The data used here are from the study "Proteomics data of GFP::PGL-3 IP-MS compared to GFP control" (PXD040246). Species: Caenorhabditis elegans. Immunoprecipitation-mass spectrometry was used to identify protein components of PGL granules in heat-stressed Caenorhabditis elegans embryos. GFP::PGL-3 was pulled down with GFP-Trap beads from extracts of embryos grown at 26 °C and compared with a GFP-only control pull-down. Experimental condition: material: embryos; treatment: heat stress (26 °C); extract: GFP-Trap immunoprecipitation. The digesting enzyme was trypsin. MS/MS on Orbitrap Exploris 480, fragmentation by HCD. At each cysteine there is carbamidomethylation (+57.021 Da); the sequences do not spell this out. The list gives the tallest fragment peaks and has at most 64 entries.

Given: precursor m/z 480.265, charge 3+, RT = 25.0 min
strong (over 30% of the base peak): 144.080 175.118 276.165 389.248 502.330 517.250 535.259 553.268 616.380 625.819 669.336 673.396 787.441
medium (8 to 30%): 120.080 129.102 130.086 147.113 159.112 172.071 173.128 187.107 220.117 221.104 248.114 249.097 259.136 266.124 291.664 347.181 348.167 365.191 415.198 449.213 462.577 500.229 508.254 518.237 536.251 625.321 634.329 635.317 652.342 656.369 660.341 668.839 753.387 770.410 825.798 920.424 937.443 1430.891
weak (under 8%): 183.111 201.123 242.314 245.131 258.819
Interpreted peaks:
159.112  int. SV-CO
172.071  int. NG
173.128  int. VT-CO
175.118  y1
183.111  int. VT-H2O
187.107  int. SV
201.123  int. VT
248.114  b2-H2O
249.097  b2-NH3
259.136  y2-NH3
266.124  b2
276.165  y2
347.181  b3-H2O
348.167  b3-NH3
365.191  b3
389.248  y3
449.213  b4-NH3
502.330  y4
517.250  b10-NH3^2
535.259  b5-H2O
536.251  b5-NH3
553.268  b5
616.380  y5
634.329  b6-H2O
635.317  b6-NH3
652.342  b6
656.369  y6-NH3
673.396  y6
770.410  y7-NH3
787.441  y7
920.424  b9-NH3
937.443  b9
Candidate: QHVTSVNGNLLTR
Confidence: 0.99
Alternatives: none close
Mods: none
Elemental formula: C60H103N21O20
Theoretical neutral mass: 1437.7688 Da
Intensity explained: 70%
Bond coverage: 10 of 12
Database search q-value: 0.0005
Protein match: P-granule-associated protein deps-1 (deps-1, Q9N303)
Species: Caenorhabditis elegans
Observed mass: 1437.773 Da
Residues whose order the peaks leave open: Q1-H2, T4-S5